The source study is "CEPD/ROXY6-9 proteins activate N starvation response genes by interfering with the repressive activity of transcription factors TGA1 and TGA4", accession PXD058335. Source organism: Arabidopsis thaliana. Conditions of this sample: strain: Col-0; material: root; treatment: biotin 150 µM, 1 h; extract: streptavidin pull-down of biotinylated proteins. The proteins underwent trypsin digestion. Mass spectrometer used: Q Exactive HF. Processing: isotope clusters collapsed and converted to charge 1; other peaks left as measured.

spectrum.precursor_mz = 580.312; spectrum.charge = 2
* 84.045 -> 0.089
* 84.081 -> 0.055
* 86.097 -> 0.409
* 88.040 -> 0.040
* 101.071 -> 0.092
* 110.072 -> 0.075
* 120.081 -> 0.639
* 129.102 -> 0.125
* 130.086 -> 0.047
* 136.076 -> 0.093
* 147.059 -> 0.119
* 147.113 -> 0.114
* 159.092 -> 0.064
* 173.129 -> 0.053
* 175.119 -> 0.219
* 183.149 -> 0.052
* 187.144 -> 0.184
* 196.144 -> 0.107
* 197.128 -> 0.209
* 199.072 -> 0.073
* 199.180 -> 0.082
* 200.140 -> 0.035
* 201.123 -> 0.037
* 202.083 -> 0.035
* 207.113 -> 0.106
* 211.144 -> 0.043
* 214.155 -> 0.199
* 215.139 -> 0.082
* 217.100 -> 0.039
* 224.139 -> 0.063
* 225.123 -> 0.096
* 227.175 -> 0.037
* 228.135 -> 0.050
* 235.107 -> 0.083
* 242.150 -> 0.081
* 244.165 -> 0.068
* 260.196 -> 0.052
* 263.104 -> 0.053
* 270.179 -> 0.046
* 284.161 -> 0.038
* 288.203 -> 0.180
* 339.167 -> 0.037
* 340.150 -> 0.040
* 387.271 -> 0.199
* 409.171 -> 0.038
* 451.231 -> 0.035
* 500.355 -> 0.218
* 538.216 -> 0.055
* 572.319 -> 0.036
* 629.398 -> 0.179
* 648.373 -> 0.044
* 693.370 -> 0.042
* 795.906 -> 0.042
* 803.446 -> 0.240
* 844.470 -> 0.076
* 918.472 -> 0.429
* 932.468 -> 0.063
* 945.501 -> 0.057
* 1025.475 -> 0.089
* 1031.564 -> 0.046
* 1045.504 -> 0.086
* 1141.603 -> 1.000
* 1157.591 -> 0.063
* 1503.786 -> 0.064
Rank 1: QLDC[Propionamide]ELVIR
Confidence in the match: low, 45%
Lower-ranked matches: QLDC[Propionamide]EIVIR - low, 45%
Mass alone cannot separate the I and L versions.
Neutral mass: 1158.609 Da
Labelled peaks, taking the likeliest candidate: y1 175.119, y2 288.203, y3 387.271, y4 500.355, y5 629.398, y6 803.446, y7 918.472, y8 1031.564, b2 242.150, b2-H2O 224.139, b2-NH3 225.123, b3-H2O 339.167, b3-NH3 340.150, a1 101.071, a2 214.155, E-H2O immonium 84.045, L/I immonium 86.097, D immonium 88.040